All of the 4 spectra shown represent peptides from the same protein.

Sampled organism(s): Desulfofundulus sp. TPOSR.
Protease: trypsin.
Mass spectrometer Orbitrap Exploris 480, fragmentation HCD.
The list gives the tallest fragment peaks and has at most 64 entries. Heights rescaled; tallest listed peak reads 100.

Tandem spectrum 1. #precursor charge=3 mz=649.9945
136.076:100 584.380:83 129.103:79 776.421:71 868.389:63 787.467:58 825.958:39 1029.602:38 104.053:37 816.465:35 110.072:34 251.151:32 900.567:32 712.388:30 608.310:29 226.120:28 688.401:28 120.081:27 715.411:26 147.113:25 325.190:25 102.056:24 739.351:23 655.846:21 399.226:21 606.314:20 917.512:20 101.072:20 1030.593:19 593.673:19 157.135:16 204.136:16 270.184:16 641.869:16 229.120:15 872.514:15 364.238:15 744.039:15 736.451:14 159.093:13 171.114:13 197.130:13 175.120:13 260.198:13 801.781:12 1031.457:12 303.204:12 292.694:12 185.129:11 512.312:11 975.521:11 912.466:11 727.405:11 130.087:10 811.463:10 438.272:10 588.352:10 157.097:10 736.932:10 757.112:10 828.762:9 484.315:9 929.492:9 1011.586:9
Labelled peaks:
y1: 147.113
y2: 260.198
y5: 584.380
y5 2+: 292.694
y6: 715.411
y7: 816.465
y8: 917.512
b2: 251.151
b3: 364.238
b5: 608.310
b6: 739.351
b7: 868.389
b8: 1031.457
y1-H2O: 129.103
y1-NH3: 130.087
PQV internal: 325.190
PQVL internal: 438.272
Q immonium: 101.072
E immonium: 102.056
M immonium: 104.053
H immonium: 110.072
Y immonium: 136.076
Peptide call: LHLDEMEYTTMPQVLK
Certainty: confident
Probable co-eluting peptide: LGVEIVTNAVVGK, 2+, precursor 649.89. Ions: b2 171.114, y2 204.136, b3 270.184, y3 303.204, b4 399.226, b5 512.312, y7 688.401, y8 787.467, y10 1029.602

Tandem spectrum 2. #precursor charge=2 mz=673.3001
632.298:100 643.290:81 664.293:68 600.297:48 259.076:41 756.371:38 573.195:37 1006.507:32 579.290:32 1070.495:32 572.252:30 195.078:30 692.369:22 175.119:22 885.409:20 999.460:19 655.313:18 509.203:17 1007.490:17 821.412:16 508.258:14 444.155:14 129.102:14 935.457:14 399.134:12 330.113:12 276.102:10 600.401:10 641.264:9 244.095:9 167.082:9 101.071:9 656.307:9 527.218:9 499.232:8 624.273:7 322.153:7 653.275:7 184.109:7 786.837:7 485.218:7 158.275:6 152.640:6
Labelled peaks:
y1: 175.119
y2: 322.153
y3: 485.218
y4: 572.252
y5: 643.290
y6: 756.371
y7: 885.409
y8: 999.460
y9: 1070.495
b2: 276.102
y5-CH4SO: 579.290
y6-CH4SO: 692.369
y7-CH4SO: 821.412
y8-CH4SO: 935.457
b2-NH3: 259.076
b3-NH3: 330.113
b4-NH3: 444.155
b5-NH3: 573.195
a1: 101.071
p-H2O 2+: 664.293
NE internal: 244.095
Peptide call: QM[+15.9949]ANEIASYM[+15.9949]R
Certainty: confident

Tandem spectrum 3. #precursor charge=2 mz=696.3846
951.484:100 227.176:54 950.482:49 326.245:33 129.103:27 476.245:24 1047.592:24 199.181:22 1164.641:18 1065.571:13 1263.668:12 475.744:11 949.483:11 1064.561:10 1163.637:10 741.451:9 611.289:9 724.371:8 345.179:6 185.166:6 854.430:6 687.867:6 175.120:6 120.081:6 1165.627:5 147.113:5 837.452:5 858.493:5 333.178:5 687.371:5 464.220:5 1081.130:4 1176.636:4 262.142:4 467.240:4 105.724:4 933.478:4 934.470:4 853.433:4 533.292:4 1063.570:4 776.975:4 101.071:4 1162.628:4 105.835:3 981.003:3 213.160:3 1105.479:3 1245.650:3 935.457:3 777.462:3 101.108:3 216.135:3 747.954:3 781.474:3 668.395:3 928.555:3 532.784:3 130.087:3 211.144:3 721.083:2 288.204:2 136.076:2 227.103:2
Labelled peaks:
y1: 147.113
y2: 262.142
y3: 333.178
y4: 464.220
y5: 611.289
y6: 724.371
y7: 837.452
y9: 1047.592
y10: 1176.636
y11: 1263.668
b2: 216.135
b3: 345.179
b6: 668.395
b7: 781.474
b8: 928.555
b11: 1245.650
y1-H2O: 129.103
y1-NH3: 130.087
a1: 101.108
p-H2O 2+: 687.371
p-NH3 2+: 687.867
F immonium: 120.081
Peptide call: KSEPIIIFMADK
Certainty: confident

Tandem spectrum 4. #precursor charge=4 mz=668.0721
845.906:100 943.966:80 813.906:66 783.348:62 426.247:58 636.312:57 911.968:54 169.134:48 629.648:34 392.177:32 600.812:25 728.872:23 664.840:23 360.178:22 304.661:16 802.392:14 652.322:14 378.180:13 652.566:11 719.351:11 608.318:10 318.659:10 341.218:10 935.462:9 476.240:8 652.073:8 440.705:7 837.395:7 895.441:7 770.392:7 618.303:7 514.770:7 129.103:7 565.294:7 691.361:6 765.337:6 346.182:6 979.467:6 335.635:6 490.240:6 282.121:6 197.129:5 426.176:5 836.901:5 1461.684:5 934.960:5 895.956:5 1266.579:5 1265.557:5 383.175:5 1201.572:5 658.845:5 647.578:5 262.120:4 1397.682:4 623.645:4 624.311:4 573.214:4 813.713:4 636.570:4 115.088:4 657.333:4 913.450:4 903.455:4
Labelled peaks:
y4: 426.247
y9 2+: 514.770
y10 2+: 565.294
y11 2+: 600.812
y12 2+: 664.840
y13 2+: 728.872
y14 2+: 802.392
y15 2+: 845.906
y16 2+: 895.441
y17 2+: 943.966
y17 3+: 629.648
b3: 282.121
b5: 426.176
b6 2+: 262.120
b7: 636.312
b7 2+: 318.659
b8: 783.348
b8 2+: 392.177
b9 2+: 440.705
b10: 979.467
b10 2+: 490.240
y14-CH4SO 2+: 770.392
y15-CH4SO 2+: 813.906
y15-H2O 2+: 836.901
y15-NH3 2+: 837.395
y17-CH4SO 2+: 911.968
y17-H2O 2+: 934.960
y17-NH3 2+: 935.462
b7-H2O: 618.303
b8-CH4SO: 719.351
b8-H2O: 765.337
b8-H2O 2+: 383.175
a7: 608.318
p-CH4SO 4+: 652.073
PV-CO internal: 169.134
PV internal: 197.129
p-CH4SO 4+ isotope: 652.322
Peptide call: GSHSGPLM[+15.9949]PVSM[+15.9949]QQATPSRFDGPPR
Certainty: confident

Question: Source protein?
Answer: Fructose-1,6-bisphosphate aldolase/phosphatase (fbp, A0A1M6EZI1, Desulfofundulus thermosubterraneus).

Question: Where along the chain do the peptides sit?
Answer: KSEPIIIFMADK (120-131), GSHSGPLMPVSMQQATPSRFDGPPR (265-289), QMANEIASYMR (319-329), LHLDEMEYTTMPQVLK (339-354).

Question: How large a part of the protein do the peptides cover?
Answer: The sequence coverage is 64 of 364 residues, equal to 18%.